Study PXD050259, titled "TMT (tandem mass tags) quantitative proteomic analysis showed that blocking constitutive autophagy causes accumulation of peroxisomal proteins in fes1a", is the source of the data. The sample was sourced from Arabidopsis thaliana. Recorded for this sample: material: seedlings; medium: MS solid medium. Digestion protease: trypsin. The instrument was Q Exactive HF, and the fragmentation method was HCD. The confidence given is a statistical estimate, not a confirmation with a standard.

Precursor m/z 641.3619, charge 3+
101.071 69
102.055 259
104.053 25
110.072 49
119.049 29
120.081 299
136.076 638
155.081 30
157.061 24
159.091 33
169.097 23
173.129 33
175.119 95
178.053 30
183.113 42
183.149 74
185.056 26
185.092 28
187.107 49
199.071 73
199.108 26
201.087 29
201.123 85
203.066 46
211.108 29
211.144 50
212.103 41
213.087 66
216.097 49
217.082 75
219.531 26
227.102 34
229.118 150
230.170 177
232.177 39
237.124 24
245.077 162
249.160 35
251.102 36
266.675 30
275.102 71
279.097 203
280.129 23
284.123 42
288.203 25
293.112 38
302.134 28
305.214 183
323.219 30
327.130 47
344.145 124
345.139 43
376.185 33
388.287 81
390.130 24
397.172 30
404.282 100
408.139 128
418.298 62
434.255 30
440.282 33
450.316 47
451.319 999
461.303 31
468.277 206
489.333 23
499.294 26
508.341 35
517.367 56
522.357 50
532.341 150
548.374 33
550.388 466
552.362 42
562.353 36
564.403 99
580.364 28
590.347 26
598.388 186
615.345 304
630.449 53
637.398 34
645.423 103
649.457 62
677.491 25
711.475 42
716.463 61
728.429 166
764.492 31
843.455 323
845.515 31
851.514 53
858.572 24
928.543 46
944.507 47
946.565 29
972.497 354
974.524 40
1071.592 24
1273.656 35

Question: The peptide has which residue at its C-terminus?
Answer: K, that is, lysine.

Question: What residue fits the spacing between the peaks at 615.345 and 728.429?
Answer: A gap of 113.084 fits leucine or isoleucine (L/I), residue mass 113.084.

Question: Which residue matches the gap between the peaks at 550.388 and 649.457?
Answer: It works out to 99.069, which fits valine (V) (residue mass 99.068).

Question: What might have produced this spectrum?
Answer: [TMTpro]-YFLDEVSDVVK[TMTpro] (99%)

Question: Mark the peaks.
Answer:
  451.319 y1
  550.388 y2
  649.457 y3
  851.514 y5
  468.277 b1
  615.345 b2
  728.429 b3
  843.455 b4
  972.497 b5
  440.282 a1
  944.507 a5
  169.097 int. VS-H2O
  185.056 int. SD-H2O
  187.107 int. VS
  201.123 int. LD-CO
  203.066 int. SD
  217.082 int. DE-CO
  229.118 int. LD
  245.077 int. DE
  284.123 int. VSD-H2O
  302.134 int. VSD
  344.145 int. DEV
  376.185 int. FLD
  102.055 imm E
  120.081 imm F
  136.076 imm Y
  305.214 tag ion

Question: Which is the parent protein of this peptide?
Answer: Probable alpha,alpha-trehalose-phosphate synthase [UDP-forming] 10 (TPS10, O80738), residues 824 to 834; it is shared, with other genes numbering 3.

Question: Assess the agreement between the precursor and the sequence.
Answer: Taking 641.3637 as the calculated m/z, the error equals -2.9 ppm.

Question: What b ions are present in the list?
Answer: b1, b2, b3, b4 and b5.